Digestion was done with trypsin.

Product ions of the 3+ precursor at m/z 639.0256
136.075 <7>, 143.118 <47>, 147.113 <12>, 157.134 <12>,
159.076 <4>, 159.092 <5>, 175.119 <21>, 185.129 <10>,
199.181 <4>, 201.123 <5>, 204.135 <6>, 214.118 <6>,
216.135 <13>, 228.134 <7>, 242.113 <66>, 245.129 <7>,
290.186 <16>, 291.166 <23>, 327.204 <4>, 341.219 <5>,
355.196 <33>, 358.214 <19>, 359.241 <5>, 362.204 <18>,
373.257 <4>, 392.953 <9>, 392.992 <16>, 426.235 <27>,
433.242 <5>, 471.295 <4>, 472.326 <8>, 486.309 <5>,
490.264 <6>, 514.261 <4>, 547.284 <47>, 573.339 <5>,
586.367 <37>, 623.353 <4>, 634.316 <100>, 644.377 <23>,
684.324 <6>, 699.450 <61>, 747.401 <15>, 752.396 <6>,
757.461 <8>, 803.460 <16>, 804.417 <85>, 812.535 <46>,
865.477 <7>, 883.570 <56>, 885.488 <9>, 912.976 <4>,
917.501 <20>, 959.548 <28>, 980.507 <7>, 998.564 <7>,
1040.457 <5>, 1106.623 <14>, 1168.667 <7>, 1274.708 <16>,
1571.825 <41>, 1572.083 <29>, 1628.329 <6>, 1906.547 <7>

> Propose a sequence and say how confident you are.
(ac)-AQIASKPFLIGISGGAASGK, confident

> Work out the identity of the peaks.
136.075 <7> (?), 143.118 <47> (?), 147.113 <12> (y1), 157.134 <12> (IA-CO internal),
159.076 <4> (AS internal), 159.092 <5> (?), 175.119 <21> (?), 185.129 <10> (IA internal),
199.181 <4> (?), 201.123 <5> (IS internal), 204.135 <6> (y2), 214.118 <6> (a2),
216.135 <13> (SK internal), 228.134 <7> (?), 242.113 <66> (b2), 245.129 <7> (PF internal),
290.186 <16> (?), 291.166 <23> (y3), 327.204 <4> (a3), 341.219 <5> (?),
355.196 <33> (b3), 358.214 <19> (PFL internal), 359.241 <5> (?), 362.204 <18> (y4),
373.257 <4> (?), 392.953 <9> (?), 392.992 <16> (?), 426.235 <27> (b4),
433.242 <5> (y5), 471.295 <4> (PFLI internal), 472.326 <8> (?), 486.309 <5> (KPFL internal),
490.264 <6> (y6), 514.261 <4> (?), 547.284 <47> (y7), 573.339 <5> (?),
586.367 <37> (?), 623.353 <4> (b6-H2O), 634.316 <100> (y8), 644.377 <23> (?),
684.324 <6> (?), 699.450 <61> (?), 747.401 <15> (y9), 752.396 <6> (?),
757.461 <8> (?), 803.460 <16> (?), 804.417 <85> (y10), 812.535 <46> (?),
865.477 <7> (?), 883.570 <56> (?), 885.488 <9> (b8), 912.976 <4> (?),
917.501 <20> (y11), 959.548 <28> (?), 980.507 <7> (?), 998.564 <7> (b9),
1040.457 <5> (?), 1106.623 <14> (?), 1168.667 <7> (b11), 1274.708 <16> (y14),
1571.825 <41> (?), 1572.083 <29> (?), 1628.329 <6> (?), 1906.547 <7> (?)